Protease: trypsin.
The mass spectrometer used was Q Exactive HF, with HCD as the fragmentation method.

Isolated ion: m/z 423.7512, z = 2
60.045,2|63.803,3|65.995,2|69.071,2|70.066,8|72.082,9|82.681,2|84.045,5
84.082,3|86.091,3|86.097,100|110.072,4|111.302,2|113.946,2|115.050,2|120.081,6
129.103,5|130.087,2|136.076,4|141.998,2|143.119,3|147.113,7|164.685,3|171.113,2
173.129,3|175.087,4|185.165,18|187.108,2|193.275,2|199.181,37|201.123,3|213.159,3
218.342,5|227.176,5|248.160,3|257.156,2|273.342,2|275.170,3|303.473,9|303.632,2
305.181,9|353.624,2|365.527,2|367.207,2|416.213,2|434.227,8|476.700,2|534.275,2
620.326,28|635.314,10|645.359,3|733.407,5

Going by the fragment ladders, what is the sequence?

The precursor ion (m/z 423.7512, charge 2+) has a neutral mass of 845.488 Da.

y series read C-terminus first; origin at water plus a proton (19.018):
y1 147.113: +128.095 = K
y2 248.160: +101.047 = T
y3 305.181: +57.021 = G
y4 434.227: +129.046 = E
y? 620.326: +186.099 = a mass that would fit W, or S + V
y? 733.407: +113.081 = L/I
Subtract the last y ion from the whole peptide (MH+): 113.09 = L/I

Combined: LL[gap 186.099]EGTK. These steps give only the mass of each gap. Read L as L or I.

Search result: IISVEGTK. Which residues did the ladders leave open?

186.099 Da is SV, whose residues add up to 186.100.
Whole peptide: calculated 845.486 Da, measured 845.488.

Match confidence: 99%
Explained peaks:
mz,ion
147.113,y1
248.160,y2
305.181,y3
434.227,y4
620.326,y6
733.407,y7
367.207,y7 2+
227.176,b2
129.103,y1-H2O
130.087,y1-NH3
416.213,y4-H2O
199.181,a2
173.129,IS-CO internal
187.108,SV internal
201.123,IS internal
60.045,immonium S
72.082,immonium V
84.045,immonium E-H2O
84.082,immonium K-NH3
86.097,immonium L/I